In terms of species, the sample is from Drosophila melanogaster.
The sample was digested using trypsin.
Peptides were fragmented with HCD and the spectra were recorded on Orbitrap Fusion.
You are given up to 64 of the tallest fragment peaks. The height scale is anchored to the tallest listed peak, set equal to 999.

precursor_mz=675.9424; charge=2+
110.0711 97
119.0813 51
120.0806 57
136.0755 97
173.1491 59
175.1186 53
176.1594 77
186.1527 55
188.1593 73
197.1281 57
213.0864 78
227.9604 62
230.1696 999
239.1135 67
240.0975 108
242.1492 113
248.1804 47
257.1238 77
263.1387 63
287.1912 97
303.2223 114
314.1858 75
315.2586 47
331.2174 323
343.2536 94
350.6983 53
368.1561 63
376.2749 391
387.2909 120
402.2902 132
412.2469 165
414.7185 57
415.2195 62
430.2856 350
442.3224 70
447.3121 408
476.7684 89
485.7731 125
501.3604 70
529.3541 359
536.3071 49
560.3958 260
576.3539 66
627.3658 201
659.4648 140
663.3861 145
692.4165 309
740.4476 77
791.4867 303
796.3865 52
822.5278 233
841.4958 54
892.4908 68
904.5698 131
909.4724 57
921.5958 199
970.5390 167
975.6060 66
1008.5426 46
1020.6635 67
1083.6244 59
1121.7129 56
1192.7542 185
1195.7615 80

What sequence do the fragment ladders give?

Charge 2+ and m/z 675.9424 put the neutral mass of the precursor at 1349.870 Da.

Reading from the C-terminal end, the y series starts at water plus a proton (19.018):
y1 376.2749: +357.2571 = K(+229.16)
y2 447.3121: +71.0372 = A
y3 560.3958: +113.0837 = L/I
y4 659.4648: +99.0690 = V
y5 822.5278: +163.0630 = Y
y6 921.5958: +99.0680 = V
y7 1020.6635: +99.0677 = V
Delta (MH+ - last y): 330.21 = T with the terminal +229.16

b-ion ladder, read starting at the N-terminus, from a single proton (1.007):
b1 331.2174: +330.2101 = T with the terminal +229.16
b2 430.2856: +99.0682 = V
b3 529.3541: +99.0685 = V
b4 692.4165: +163.0624 = Y
b5 791.4867: +99.0702 = V
b6 904.5698: +113.0831 = L/I
b7 975.6060: +71.0362 = A
Delta (MH+ - H2O - last b): 357.26 = K(+229.16)

The matching sequence is (tmt)-TVVYVLAK(tmt), which has a calculated mass of 1349.869 Da. Note that the steps do not separate L from I.

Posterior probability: 99%
Explained peaks: 136.08 Imm-Y | 230.17 whole tag | 263.14 internal VY | 303.22 a1 | 331.22 b1 | 376.27 y1 | 402.29 a2 | 430.29 b2 | 447.31 y2 | 501.36 a3 | 529.35 b3 | 560.40 y3 | 659.46 y4 | 692.42 b4 | 791.49 b5 | 822.53 y5 | 904.57 b6 | 921.60 y6 | 975.61 b7 | 1020.66 y7